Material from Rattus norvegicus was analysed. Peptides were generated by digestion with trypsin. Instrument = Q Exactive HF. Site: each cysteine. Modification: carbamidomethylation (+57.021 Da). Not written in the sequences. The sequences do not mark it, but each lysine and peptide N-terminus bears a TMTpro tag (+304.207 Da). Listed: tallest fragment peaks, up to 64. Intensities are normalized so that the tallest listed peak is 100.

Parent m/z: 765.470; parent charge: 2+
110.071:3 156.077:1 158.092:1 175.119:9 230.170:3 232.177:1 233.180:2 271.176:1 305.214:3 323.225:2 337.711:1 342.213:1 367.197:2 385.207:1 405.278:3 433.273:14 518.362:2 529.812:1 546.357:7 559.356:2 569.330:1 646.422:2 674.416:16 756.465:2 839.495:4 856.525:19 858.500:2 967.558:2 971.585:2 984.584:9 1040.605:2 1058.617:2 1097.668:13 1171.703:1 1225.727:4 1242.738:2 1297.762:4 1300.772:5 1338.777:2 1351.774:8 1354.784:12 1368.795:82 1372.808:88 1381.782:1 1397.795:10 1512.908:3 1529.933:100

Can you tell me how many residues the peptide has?
11 amino acid residues.

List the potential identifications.
QIQPSISLALR, near certain

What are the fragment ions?
175.119 y1
559.356 y5
856.525 y8
984.584 y9
1097.668 y10
433.273 b1
546.357 b2
674.416 b3
858.500 b5
971.585 b6
1058.617 b7
1171.703 b8
1242.738 b9
158.092 y1-17
271.176 y2-17
342.213 y3-17
839.495 y8-17
967.558 y9-17
1040.605 b7-18
405.278 a1
518.362 a2
646.422 a3
756.465 precursor-18(2+)
1529.933 precursor
385.207 int. PSIS
569.330 int. PSISLA
305.214 tag ion

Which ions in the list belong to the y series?
y1, y5, y8, y9 and y10.